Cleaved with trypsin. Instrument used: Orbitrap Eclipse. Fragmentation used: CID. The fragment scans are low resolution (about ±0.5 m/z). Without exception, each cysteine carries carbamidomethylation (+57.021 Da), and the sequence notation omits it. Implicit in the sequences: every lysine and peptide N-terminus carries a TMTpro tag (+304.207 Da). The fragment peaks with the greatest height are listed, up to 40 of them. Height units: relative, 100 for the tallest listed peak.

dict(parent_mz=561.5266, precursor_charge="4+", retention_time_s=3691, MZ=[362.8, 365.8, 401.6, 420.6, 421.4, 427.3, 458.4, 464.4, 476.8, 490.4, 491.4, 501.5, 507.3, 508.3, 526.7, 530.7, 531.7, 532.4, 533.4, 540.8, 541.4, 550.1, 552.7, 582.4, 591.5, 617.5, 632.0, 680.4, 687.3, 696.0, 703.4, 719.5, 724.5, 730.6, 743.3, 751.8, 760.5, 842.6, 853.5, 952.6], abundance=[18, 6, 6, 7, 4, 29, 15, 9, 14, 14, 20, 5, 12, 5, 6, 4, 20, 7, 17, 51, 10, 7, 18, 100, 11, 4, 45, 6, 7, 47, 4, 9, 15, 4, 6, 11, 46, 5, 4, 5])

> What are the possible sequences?
ANAYEQVTFLGNHDM(ox)GR, very strong

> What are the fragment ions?
401.6,y7^2+
458.4,y8^2+
531.7,y9^2+
582.4,y10^2+
632.0,y11^2+
696.0,y12^2+
464.4,y12^3+
760.5,y13^2+
507.3,y13^3+
490.4,b2
724.5,b4
362.8,b4^2+
853.5,b5
427.3,b5^2+
491.4,b6^2+
540.8,b7^2+
591.5,b8^2+
533.4,a3